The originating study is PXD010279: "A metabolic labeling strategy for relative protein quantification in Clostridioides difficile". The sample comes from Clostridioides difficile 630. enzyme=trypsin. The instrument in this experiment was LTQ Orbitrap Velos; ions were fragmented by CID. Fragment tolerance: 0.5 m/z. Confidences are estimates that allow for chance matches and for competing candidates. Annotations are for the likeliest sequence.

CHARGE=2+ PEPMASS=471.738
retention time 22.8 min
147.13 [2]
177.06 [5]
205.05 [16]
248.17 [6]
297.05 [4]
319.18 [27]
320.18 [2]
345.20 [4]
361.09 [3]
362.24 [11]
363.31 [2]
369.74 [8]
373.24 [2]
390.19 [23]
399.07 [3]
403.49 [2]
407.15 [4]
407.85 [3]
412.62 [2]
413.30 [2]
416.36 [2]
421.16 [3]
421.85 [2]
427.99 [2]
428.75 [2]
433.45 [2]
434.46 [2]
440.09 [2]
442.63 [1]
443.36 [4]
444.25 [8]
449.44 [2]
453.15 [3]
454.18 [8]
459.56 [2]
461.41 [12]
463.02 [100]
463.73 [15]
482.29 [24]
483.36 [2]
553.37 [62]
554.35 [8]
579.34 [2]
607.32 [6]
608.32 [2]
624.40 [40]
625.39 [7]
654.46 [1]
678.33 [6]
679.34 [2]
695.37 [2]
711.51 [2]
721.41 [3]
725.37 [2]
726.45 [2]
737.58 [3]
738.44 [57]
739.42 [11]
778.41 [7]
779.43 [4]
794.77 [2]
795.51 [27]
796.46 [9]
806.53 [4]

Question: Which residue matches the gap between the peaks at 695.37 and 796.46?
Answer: The two peaks differ by 101.09; this matches threonine (T), residue mass 101.05.

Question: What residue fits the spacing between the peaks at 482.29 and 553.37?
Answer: The match is alanine (A): gap 71.08, residue mass 71.04.

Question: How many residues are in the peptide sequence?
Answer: 9 residues.

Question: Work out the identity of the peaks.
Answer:
147.13 → y1 +K
248.17 → y2 +T
482.29 → y4 +YA
553.37 → y5 +A
624.40 → y6 +A
738.44 → y7 +N
369.74 → y7^2+
795.51 → y8 +G
205.05 → b2 +FG
390.19 → b4 +NA
461.41 → b5 +A
695.37 → b7 +YA
796.46 → b8 +T
721.41 → y7-17
373.24 → b4-17
443.36 → b5-18
444.25 → b5-17
678.33 → b7-17
177.06 → a2
362.24 → a4
319.18 → b3 or y3
463.02 → p-18^2+
483.36 → y4 isotope
554.35 → y5 isotope
625.39 → y6 isotope
679.34 → b7-17 isotope
739.42 → y7 isotope

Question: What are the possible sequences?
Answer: FGNAAYATK (0.99)

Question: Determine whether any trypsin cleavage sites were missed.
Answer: Count: 0.

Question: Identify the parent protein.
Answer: O-acetylhomoserine sulfhydrylase (metY, Q187D4), residues 250 to 258.

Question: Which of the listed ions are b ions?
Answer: b2, b4, b5, b7 and b8.